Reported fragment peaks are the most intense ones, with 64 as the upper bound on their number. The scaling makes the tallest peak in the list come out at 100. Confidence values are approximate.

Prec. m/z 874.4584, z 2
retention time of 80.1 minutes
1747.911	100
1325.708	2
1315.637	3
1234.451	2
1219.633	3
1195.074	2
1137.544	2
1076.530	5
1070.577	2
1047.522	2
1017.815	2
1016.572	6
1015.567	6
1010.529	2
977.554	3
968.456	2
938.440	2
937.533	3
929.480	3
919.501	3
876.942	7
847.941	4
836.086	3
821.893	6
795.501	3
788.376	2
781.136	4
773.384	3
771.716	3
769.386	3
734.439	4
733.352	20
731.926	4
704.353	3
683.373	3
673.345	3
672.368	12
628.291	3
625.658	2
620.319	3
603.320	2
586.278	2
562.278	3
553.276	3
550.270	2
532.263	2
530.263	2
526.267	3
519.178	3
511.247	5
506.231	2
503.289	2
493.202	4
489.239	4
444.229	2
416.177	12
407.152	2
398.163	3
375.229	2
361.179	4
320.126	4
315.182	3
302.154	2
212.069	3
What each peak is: 672.368 [y5], 1015.567 [y8 +PVF], 1219.633 [y10 +GF], 416.177 [b4], 586.278 [b6 +LG], 733.352 [b7 +F], 929.480 [b9 +PV], 1076.530 [b10 +F], 315.182 [y2-H2O], 444.229 [y3-H2O], 398.163 [b4-H2O], 511.247 [b5-H2O], 530.263 [b10-NH3++], 1747.911 [parent], 526.267 [int(PLEW)], 683.373 [int(PVFPLE)], 1016.572 [y8 iso1]
Best candidate: DGDKLGFPVFPLEWK, highly likely
Chemical formula: C85H122N18O22
Calculated mass: 1746.8981 Da
Share of listed intensity explained: 58%
Protein's organism: Flavobacterium johnsoniae
Observed mass: 1746.902 Da
Order not fixed by the main ion series: D1-K4, P8-V9, P11-K15

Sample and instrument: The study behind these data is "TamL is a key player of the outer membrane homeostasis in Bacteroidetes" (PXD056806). Organism: Flavobacterium johnsoniae. Sample details: medium: CYE medium. Digestion protease: trypsin. The mass spectrometer was timsTOF Pro.